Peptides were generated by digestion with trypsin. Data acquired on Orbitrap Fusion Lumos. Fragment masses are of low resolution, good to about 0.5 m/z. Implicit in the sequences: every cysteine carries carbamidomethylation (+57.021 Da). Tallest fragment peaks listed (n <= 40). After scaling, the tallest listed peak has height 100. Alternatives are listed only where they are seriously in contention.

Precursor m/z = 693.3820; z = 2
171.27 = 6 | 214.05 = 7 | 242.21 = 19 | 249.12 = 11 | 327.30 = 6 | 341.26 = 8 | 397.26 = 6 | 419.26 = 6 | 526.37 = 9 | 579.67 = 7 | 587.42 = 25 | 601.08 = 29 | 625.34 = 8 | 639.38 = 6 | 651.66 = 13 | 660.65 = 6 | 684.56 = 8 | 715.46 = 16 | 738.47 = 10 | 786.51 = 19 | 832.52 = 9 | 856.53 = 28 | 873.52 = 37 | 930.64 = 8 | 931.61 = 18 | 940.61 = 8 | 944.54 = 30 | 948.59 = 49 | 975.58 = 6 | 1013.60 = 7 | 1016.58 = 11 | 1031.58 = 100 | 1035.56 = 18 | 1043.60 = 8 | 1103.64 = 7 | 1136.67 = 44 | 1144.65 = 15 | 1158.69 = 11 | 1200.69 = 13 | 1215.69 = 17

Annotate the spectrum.
587.42: y5 | 715.46: y6 | 786.51: y7 | 873.52: y8 | 944.54: y9 | 1031.58: y10 | 1144.65: y11 | 1215.69: y12 | 171.27: b2 | 242.21: b3 | 856.53: y8-NH3 | 1013.60: y10-H2O | 327.30: a4 | 684.56: parent-H2O++

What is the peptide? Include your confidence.
AVAISASAQPIAMR, 99%

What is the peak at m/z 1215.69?
That peak, m/z 1215.69, is y12: the last 12 residues (AISASAQPIAMR), charge 1+.

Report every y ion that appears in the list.
y5, y6, y7, y8, y9, y10, y11 and y12.

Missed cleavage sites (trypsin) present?
None were missed.

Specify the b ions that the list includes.
b2 and b3.